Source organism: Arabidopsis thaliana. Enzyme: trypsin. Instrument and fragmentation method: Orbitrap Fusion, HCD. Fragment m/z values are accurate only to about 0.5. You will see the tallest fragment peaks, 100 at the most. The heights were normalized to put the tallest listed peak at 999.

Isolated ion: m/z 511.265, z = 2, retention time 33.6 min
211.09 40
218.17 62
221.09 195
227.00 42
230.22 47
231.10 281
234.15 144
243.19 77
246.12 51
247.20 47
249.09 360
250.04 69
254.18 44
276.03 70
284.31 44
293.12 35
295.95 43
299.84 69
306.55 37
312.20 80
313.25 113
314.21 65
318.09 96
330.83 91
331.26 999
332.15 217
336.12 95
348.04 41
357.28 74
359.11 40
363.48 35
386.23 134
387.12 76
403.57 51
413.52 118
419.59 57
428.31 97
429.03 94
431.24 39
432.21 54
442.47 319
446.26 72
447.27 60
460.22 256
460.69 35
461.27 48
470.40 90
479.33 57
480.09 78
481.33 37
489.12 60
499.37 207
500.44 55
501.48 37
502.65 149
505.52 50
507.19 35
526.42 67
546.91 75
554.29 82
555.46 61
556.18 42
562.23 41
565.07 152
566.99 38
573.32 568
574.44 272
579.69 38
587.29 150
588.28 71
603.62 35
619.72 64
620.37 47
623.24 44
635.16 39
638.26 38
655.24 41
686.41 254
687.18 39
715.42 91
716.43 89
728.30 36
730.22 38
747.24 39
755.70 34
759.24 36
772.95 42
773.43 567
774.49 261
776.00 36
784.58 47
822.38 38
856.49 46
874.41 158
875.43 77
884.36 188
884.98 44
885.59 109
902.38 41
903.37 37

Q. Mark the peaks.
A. y2 (234.15), y3 (331.26), y4 (460.22), y5 (573.32), y6 (686.41), y7 (773.43), y8 (874.41), b2 (249.09), b3 (336.12), b5 (562.23), y3-H2O (313.25), y8-H2O (856.49), b2-H2O (231.10), b3-H2O (318.09), b4-H2O (431.24), a2 (221.09), y5+i (574.44), y7+i (774.49)

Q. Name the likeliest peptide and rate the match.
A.
* M[+15.9949]TSILEPSK: 99%

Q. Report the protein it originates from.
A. Pyruvate kinase (At2g36580, Q9SJQ0), residues 14 to 22; the same sequence is also encoded elsewhere (other genes: 2).